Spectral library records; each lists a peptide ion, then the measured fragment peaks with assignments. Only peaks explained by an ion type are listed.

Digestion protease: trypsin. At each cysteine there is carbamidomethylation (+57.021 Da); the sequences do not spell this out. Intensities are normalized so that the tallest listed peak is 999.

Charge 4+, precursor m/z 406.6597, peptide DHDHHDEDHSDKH
156.076 999 y1, 253.092 670 b2,
368.116 325 b3, 225.097 211 a2,
497.159 134 internal-HDED, 505.176 131 b4,
373.818 125 y9+++, 486.230 118 y4,
350.107 115 b3-H2O, 482.688 111 y8-H2O++,
487.166 107 b4-H2O, 402.155 91 prec-H2O++++,
477.184 91 a4, 284.171 88 y2,
377.901 84 y12++++, 312.147 84 y5++,
419.504 82 y10+++, 443.656 76 b7++,
491.695 74 y8++, 468.217 71 y4-H2O,
235.081 69 b2-H2O, 501.167 68 b8++,
370.128 64 b6-H2O++, 379.135 64 b6++,
492.166 63 b8-H2O++, 560.221 61 y9++,
551.219 55 y9-H2O++
Reliability: almost certain

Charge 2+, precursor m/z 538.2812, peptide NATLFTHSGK
158.092 999 a2, 676.340 721 y6,
129.102 636 y1-H2O, 186.087 627 b2,
789.425 498 y7, 529.273 486 y5,
890.474 466 y8, 84.081 465 K-NH3 immonium,
269.124 437 b3-H2O, 86.096 436 L/I immonium,
428.225 317 y4, 291.166 274 y3,
147.113 256 y1, 187.144 248 internal-TL-CO,
287.135 217 b3, 87.055 168 a1,
130.086 148 y1-NH3, 215.139 146 internal-TL,
110.071 133 H immonium
Reliability: almost certain

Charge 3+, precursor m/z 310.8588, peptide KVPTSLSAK
86.096 999 L/I immonium, 129.102 788 y1-H2O,
84.081 673 K-NH3 immonium, 147.113 554 y1,
305.182 536 y3, 70.065 436 P immonium,
130.086 303 y1-NH3, 218.150 226 y2,
74.060 157 y1++, 228.170 137 b2,
268.129 125 internal-PTS-H2O, 131.081 124 internal-SA-CO,
171.113 110 internal-PT-CO, 418.266 102 y4,
286.139 89 internal-PTS, 505.297 69 y5,
408.261 69 b4-H2O, 181.097 69 internal-PT-H2O,
201.123 65 y2-NH3, 211.144 62 b2-NH3,
159.077 61 internal-SA, 200.140 56 y2-H2O,
101.107 53 a1, 72.081 53 V immonium,
199.108 45 internal-PT
Reliability: almost certain

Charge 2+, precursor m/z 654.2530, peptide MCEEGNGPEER
1016.427 999 y9, 758.343 820 y7,
104.053 787 M immonium, 887.389 759 y8,
292.078 690 b2, 587.277 529 y5,
304.162 300 y2, 701.316 272 y6,
264.082 265 a2, 175.119 246 y1,
421.119 222 b3, 1176.461 222 y10,
290.082 210 internal-CE, 999.409 196 y9-NH3,
102.055 148 E immonium, 530.261 142 y4,
419.124 131 internal-CEE, 869.373 124 y8-H2O,
741.318 118 y7-NH3, 684.303 97 y6-NH3,
998.420 72 y9-H2O, 579.730 71 y10-H2O++,
870.357 66 y8-NH3, 133.043 64 C(cam) immonium
Reliability: almost certain